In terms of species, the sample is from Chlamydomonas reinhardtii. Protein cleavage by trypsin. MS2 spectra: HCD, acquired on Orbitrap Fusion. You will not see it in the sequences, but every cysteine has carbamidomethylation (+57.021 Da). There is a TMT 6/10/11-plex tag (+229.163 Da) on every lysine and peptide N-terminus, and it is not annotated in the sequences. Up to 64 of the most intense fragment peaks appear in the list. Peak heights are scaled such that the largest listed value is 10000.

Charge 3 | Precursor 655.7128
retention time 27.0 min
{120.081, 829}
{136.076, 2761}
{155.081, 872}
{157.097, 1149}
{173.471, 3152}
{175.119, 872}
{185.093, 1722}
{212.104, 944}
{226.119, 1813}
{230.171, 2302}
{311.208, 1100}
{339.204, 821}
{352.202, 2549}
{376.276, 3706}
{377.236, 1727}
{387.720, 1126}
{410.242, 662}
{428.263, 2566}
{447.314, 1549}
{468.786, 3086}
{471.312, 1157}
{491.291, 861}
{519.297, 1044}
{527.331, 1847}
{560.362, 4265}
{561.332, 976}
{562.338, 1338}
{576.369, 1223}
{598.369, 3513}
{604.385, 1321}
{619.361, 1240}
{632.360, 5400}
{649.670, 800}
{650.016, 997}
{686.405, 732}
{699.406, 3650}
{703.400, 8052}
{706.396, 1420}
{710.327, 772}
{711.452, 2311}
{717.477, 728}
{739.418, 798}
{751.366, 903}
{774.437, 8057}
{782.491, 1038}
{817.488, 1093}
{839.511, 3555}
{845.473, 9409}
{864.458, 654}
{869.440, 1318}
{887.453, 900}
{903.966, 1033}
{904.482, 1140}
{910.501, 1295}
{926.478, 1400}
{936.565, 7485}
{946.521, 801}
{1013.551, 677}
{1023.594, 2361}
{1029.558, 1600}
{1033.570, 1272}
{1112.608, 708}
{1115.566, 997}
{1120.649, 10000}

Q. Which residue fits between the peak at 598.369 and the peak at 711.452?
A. The peaks are 113.083 apart, matching leucine or isoleucine (L/I) with residue mass 113.084.

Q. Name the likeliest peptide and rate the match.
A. FPSAAAAPSPGAIAVGPVR
Est. probability: 99%

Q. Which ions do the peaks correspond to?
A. 120.081: imm. F; 155.081: internal PG; 157.097: internal VG; 175.119: y1; 185.093: internal PS; 226.119: internal PGA; 230.171: tag ion; 339.204: internal PGAI; 377.236: b1; 410.242: internal PGAIA; 428.263: y4; 468.786: y10++; 527.331: y5; 598.369: y6; 632.360: b4; 703.400: b5; 711.452: y7; 774.437: b6; 782.491: y8; 839.511: y9; 845.473: b7; 936.565: y10; 1023.594: y11; 1029.558: b9; 1120.649: y12